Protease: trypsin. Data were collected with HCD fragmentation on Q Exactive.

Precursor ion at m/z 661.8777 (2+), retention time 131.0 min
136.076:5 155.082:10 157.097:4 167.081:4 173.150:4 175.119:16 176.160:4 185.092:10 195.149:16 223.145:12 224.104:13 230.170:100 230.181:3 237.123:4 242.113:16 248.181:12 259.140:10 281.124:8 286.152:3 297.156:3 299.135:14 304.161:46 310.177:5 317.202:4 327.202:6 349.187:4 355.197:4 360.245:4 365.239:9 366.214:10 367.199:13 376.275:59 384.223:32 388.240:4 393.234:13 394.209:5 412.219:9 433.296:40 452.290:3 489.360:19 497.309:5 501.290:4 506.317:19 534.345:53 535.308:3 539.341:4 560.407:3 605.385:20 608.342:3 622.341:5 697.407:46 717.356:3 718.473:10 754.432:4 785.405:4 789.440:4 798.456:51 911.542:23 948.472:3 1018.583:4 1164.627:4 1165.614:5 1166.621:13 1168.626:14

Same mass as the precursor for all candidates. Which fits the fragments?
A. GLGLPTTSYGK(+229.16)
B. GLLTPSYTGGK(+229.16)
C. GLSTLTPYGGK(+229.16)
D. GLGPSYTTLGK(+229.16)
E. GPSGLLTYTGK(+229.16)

Best fit: E
Match counts for b and y ions: 2 for A, 3 for B, 2 for C, 4 for D and 10 for E.

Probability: 99%
Labelled peaks:
376.275 → y(1)
433.296 → y(2)
534.345 → y(3)
697.407 → y(4)
798.456 → y(5)
911.542 → y(6)
155.082 → b(2)
242.113 → b(3)
299.135 → b(4)
412.219 → b(5)
224.104 → b(3)-18
281.124 → b(4)-18
394.209 → b(5)-18
608.342 → b(7)-18
384.223 → a(5)
157.097 → internal PS-28
167.081 → internal PS-18
185.092 → internal PS
355.197 → internal PSGL
136.076 → Y immonium
230.170 → cleaved tag